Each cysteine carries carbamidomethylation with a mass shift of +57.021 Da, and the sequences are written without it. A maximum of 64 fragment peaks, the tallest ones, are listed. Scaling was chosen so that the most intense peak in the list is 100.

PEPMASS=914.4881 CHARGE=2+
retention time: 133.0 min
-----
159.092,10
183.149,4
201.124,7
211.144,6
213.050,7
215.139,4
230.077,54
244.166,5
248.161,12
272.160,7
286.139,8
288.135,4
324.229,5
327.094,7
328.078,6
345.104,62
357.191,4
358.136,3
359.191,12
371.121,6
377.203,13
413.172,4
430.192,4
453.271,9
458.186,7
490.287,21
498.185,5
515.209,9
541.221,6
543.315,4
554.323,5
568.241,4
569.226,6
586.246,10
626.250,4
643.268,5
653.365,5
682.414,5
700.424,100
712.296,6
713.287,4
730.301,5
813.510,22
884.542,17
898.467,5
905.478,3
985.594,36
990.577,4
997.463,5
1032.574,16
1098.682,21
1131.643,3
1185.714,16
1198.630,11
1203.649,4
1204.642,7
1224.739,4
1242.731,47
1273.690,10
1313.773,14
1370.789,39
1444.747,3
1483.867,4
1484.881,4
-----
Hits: {"NDDLGAGSLTALPIIETK": 0.99}
PTMs: none; Mass error: -0.5 ppm; Cleavages seen: 14 of 17; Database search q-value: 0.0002; Taxon: Aquifex aeolicus; Order not shown by the fragments: N1-D2, P13-I14, T17-K18
Matched peaks: 248.161: y_2+, 377.203: y_3+, 490.287: y_4+, 700.424: y_6+, 813.510: y_7+, 884.542: y_8+, 985.594: y_9+, 1098.682: y_10+, 1185.714: y_11+, 1242.731: y_12+, 1313.773: y_13+, 1370.789: y_14+, 1483.867: y_15+, 230.077: b_2+, 345.104: b_3+, 458.186: b_4+, 515.209: b_5+, 586.246: b_6+, 643.268: b_7+, 730.301: b_8+, 359.191: y_3-H2O+, 682.414: y_6-H2O+, 213.050: b_2-NH3+, 327.094: b_3-H2O+, 328.078: b_3-NH3+, 498.185: b_5-NH3+, 568.241: b_6-H2O+, 569.226: b_6-NH3+, 712.296: b_8-H2O+, 997.463: b_11-H2O+, 430.192: a_4+, 905.478: p-H2O++, 183.149: LP-CO internal, 201.124: SL internal, 211.144: LP internal, 215.139: LT internal, 286.139: DLG internal, 324.229: LPI internal, 453.271: PIIE internal, 1484.881: y_15+ 13C

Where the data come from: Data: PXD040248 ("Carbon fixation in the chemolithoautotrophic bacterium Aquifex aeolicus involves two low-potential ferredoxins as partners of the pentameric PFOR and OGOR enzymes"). Sample from Aquifex aeolicus. Recorded for this sample: strain: VF5; material: cells; medium: SME mineral medium with thiosulfate under H2/CO2; time: late exponential phase; extract: total protein extract (5% SDS), S-Trap digestion. Proteins were subjected to digestion with trypsin. Instrument: Q Exactive (fragmentation by HCD).